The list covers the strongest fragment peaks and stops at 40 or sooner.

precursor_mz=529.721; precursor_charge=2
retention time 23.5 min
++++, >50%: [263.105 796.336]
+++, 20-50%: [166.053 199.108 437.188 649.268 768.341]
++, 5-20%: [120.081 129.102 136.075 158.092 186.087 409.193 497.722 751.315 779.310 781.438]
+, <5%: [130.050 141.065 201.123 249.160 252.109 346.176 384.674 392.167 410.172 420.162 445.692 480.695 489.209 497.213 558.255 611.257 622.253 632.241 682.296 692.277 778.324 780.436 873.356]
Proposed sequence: NANHPDFPM(ox), confident, 99%
Elemental formula: C45H63N13O15S | Theoretical neutral mass: 1057.4287 Da | Backbone bonds with an ion: 5 of 8 | Protein: Cytoplasmic dynein 1 heavy chain 1 (DYNC1H1, Q14204) | Species: Homo sapiens | Neutral mass: 1057.427 Da | Order not shown by the fragments: N1-A2, N3-H4, P5-D6
Assignments: 166.053 -> y1 | 263.105 -> y2 | 410.172 -> y3 | 622.253 -> y5 | 873.356 -> y7 | 186.087 -> b2 | 437.188 -> b4 | 649.268 -> b6 | 796.336 -> b7 | 199.108 -> y2-CH4SO | 346.176 -> y3-CH4SO | 558.255 -> y5-CH4SO | 420.162 -> b4-NH3 | 632.241 -> b6-NH3 | 778.324 -> b7-H2O | 779.310 -> b7-NH3 | 158.092 -> a2 | 409.193 -> a4 | 768.341 -> a7 | 497.722 -> prec-CH4SO++ | 252.109 -> int NH | 497.213 -> int HPDF | 120.081 -> immonium F

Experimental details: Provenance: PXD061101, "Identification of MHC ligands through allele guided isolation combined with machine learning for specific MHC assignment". Biological source: Homo sapiens. Conditions of this sample: strain: LP-1; material: cell line MHC class I immunopeptides; extract: 20% acetonitrile C18 elution. Enzyme field: none; sample not digested. MS/MS on Q Exactive, fragmentation by HCD.